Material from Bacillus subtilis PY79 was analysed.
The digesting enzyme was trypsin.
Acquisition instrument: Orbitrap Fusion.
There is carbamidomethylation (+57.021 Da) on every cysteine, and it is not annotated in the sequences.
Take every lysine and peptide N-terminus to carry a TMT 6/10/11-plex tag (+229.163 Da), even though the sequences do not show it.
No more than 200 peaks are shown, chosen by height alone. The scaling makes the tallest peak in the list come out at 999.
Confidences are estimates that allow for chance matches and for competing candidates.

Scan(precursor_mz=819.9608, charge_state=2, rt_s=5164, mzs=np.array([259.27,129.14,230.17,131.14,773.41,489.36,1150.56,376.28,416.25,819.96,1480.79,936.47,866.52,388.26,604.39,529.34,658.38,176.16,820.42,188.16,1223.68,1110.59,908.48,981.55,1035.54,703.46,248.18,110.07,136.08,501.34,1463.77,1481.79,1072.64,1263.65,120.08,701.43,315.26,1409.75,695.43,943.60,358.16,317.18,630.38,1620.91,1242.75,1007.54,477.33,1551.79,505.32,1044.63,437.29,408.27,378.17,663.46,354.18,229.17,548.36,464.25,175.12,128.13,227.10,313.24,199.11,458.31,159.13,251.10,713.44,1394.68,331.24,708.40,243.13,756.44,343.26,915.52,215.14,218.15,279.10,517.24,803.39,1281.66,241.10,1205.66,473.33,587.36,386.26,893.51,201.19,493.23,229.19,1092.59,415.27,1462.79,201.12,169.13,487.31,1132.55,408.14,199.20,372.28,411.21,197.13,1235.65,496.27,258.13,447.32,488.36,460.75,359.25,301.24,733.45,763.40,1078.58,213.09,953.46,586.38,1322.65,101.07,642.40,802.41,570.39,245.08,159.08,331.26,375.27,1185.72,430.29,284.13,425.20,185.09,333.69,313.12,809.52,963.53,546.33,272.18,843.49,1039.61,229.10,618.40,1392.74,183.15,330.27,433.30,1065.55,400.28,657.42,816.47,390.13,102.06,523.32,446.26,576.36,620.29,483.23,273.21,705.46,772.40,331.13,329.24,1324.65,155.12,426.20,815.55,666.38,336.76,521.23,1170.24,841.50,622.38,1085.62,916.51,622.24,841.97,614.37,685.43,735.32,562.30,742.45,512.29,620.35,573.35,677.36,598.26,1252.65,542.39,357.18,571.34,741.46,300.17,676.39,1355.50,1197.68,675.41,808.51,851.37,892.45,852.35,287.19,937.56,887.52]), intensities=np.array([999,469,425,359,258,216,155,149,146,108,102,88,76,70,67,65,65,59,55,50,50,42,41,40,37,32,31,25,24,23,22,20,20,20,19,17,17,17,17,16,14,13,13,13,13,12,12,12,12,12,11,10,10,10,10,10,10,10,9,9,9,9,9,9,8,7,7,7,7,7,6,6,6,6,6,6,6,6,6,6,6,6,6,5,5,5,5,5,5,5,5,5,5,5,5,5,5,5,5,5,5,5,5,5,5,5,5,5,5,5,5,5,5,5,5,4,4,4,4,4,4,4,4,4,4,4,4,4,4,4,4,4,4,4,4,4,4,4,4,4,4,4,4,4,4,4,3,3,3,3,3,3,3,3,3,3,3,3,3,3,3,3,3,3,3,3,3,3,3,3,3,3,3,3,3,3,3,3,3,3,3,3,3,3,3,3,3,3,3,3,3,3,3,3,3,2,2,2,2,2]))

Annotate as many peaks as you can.
376.28 = y1+ +K | 489.36 = y2+ +L | 604.39 = y3+ +D | 703.46 = y4+ +V | 866.52 = y5+ +Y | 981.55 = y6+ +D | 1110.59 = y7+ +E | 1223.68 = y8+ +L | 416.25 = b1+ +W | 529.34 = b2+ +L | 658.38 = b3+ +E | 773.41 = b4+ +D | 936.47 = b5+ +Y | 1035.54 = b6+ +V | 1150.56 = b7+ +D | 1263.65 = b8+ +L | 359.25 = y1-NH3+ | 586.38 = y3-H2O+ | 587.36 = y3-NH3+ | 1092.59 = y7-H2O+ | 1205.66 = y8-H2O+ | 1132.55 = b7-H2O+ | 388.26 = a1+ | 501.34 = a2+ | 630.38 = a3+ | 908.48 = a5+ | 1007.54 = a6+ | 819.96 = precursor++ | 215.14 = int. LE-CO | 243.13 = int. LE | 245.08 = int. ED | 251.10 = int. DY-CO | 279.10 = int. DY | 358.16 = int. LED | 378.17 = int. DYV | 390.13 = int. EDY-H2O | 408.14 = int. EDY | 521.23 = int. LEDY | 102.06 = imm E | 136.08 = imm Y | 230.17 = intact tag | 128.13 = tag reporter | 129.14 = tag reporter | 131.14 = tag reporter

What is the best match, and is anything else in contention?
* WLEDYVDLK: firm, 99%

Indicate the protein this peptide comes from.
Phenylalanine--tRNA ligase beta subunit (pheT, P17922), residues 7 to 15.

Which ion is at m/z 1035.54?
The signal at m/z 1035.54 corresponds to b6+, namely the first 6 residues (WLEDYV), charge 1+.

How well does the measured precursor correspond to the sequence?
A theoretical m/z of 819.9608 puts the error at 0.0 ppm.

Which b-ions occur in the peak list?
b1, b2, b3, b4, b5, b6, b7 and b8.